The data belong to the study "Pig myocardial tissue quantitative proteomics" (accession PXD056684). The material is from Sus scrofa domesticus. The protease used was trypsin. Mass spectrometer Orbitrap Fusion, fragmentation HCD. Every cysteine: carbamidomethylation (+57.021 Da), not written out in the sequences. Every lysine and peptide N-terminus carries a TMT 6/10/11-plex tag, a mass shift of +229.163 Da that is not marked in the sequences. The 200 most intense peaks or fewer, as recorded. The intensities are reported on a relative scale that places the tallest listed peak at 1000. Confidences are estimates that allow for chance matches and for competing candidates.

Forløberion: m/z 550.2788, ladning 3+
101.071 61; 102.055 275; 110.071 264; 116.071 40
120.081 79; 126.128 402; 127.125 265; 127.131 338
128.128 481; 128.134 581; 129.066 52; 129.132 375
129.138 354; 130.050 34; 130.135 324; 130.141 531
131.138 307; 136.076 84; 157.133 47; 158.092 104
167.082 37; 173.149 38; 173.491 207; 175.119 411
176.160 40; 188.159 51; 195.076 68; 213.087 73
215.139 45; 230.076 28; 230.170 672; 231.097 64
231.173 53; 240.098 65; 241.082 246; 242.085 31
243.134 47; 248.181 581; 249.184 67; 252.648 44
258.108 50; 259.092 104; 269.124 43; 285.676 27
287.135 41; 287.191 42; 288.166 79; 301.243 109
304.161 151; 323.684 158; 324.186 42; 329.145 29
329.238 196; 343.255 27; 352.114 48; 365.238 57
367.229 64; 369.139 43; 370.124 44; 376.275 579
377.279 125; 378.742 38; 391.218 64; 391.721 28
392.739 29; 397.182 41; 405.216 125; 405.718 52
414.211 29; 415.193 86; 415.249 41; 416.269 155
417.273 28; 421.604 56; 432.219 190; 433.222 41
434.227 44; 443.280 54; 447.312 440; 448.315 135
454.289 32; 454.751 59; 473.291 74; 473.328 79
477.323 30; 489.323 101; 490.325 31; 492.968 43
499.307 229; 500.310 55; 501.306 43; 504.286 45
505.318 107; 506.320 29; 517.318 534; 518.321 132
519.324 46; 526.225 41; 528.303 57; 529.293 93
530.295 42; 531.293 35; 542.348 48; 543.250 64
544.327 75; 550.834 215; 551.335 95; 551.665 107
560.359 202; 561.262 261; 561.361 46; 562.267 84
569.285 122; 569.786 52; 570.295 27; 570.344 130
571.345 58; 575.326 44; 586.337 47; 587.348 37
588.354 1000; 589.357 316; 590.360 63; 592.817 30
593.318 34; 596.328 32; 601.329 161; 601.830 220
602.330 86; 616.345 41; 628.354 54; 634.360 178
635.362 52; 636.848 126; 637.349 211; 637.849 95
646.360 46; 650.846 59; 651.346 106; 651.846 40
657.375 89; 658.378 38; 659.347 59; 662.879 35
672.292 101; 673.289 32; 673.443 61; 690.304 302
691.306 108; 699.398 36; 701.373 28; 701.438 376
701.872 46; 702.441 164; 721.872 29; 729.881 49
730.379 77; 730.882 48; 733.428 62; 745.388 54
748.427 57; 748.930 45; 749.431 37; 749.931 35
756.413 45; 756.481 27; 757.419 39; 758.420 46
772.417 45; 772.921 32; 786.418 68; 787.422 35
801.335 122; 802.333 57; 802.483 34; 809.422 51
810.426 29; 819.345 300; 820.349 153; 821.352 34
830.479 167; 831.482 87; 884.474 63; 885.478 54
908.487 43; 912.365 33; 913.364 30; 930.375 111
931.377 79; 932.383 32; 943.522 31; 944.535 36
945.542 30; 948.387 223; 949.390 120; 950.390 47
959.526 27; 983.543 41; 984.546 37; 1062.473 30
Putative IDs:
1) VSTALEEEEQER - confident
Modifications: only the fixed ones
Elemental formula: C65[13C]4H114N17[15N]O28
Theoretical neutral mass: 1647.8154 Da
Error: -0.5 ppm
Share of listed intensity explained: 56%
Measured neutral mass: 1647.815 Da
Assigned peaks: [(588.354, "b4"), (230.170, "whole tag"), (128.134, "tag reporter"), (517.318, "b3"), (130.141, "tag reporter"), (128.128, "tag reporter"), (175.119, "y1"), (126.128, "tag reporter"), (701.438, "b5"), (129.132, "tag reporter"), (129.138, "tag reporter"), (127.131, "tag reporter"), (130.135, "tag reporter"), (589.357, "b4 iso1"), (131.138, "tag reporter"), (690.304, "y5"), (819.345, "y6"), (102.055, "imm E"), (127.125, "tag reporter"), (561.262, "y4"), (499.307, "b3-H2O"), (948.387, "y7"), (560.359, "a4"), (329.238, "b1"), (432.219, "y3"), (830.479, "b6"), (702.441, "b5 iso1"), (416.269, "b2"), (820.349, "y6 iso1"), (304.161, "y2"), (518.321, "b3 iso1"), (570.344, "b4-H2O"), (801.335, "y6-H2O"), (949.390, "y7 iso1"), (930.375, "y7-H2O"), (301.243, "a1"), (691.306, "y5 iso1"), (158.092, "y1-NH3"), (489.323, "a3"), (672.292, "y5-H2O"), (831.482, "b6 iso1"), (415.193, "y3-NH3"), (562.267, "y4 iso1"), (931.377, "y7-H2O iso1"), (543.250, "y4-H2O"), (590.360, "b4 iso2"), (673.443, "a5"), (101.071, "imm Q"), (571.345, "b4-H2O iso1"), (802.333, "y6-H2O iso1"), (500.310, "b3-H2O iso1"), (231.173, "whole tag iso1"), (950.390, "y7 iso2"), (561.361, "a4 iso1"), (519.324, "b3 iso2"), (433.222, "y3 iso1"), (287.135, "y2-NH3"), (821.352, "y6 iso2"), (802.483, "a6"), (932.383, "y7-H2O iso2"), (673.289, "y5-H2O iso1"), (490.325, "a3 iso1"), (414.211, "y3-H2O"), (417.273, "b2 iso1"), (959.526, "b7")]